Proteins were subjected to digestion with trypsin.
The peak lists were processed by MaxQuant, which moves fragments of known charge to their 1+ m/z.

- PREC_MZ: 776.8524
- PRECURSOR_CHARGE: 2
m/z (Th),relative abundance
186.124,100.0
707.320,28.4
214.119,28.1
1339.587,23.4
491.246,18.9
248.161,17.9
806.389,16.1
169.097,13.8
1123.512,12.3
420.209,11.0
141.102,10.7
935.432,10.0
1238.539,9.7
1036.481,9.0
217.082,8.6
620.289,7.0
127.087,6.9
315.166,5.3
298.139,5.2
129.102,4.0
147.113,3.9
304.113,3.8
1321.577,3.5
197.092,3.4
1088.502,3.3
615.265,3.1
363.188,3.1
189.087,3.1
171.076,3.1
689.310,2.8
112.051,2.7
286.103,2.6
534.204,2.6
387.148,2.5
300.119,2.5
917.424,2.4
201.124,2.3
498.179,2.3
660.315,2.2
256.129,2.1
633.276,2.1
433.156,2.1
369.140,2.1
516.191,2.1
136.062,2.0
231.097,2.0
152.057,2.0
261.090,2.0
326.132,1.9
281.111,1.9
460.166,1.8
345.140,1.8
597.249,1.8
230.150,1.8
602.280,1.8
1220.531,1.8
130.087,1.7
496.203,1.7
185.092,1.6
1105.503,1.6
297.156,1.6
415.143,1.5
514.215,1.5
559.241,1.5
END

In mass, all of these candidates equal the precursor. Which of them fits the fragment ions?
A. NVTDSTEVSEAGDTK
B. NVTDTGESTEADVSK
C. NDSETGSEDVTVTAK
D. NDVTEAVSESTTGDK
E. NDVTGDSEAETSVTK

Result: A, NVTDSTEVSEAGDTK.

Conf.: almost certain, 99%
Explained peaks: 147.113 is y1; 248.161 is y2; 363.188 is y3; 420.209 is y4; 491.246 is y5; 620.289 is y6; 707.320 is y7; 806.389 is y8; 935.432 is y9; 1036.481 is y10; 1123.512 is y11; 1238.539 is y12; 1339.587 is y13; 214.119 is b2; 315.166 is b3; 129.102 is y1-H2O; 130.087 is y1-NH3; 230.150 is y2-H2O; 602.280 is y6-H2O; 689.310 is y7-H2O; 917.424 is y9-H2O; 1105.503 is y11-H2O; 1220.531 is y12-H2O; 1321.577 is y13-H2O; 197.092 is b2-NH3; 297.156 is b3-H2O; 298.139 is b3-NH3; 186.124 is a2; 171.076 is internal ST-H2O; 189.087 is internal ST; 201.124 is internal VT; 217.082 is internal TD; 231.097 is internal TE; 286.103 is internal TDS-H2O; 304.113 is internal TDS; 345.140 is internal SEAG; 433.156 is internal DSTE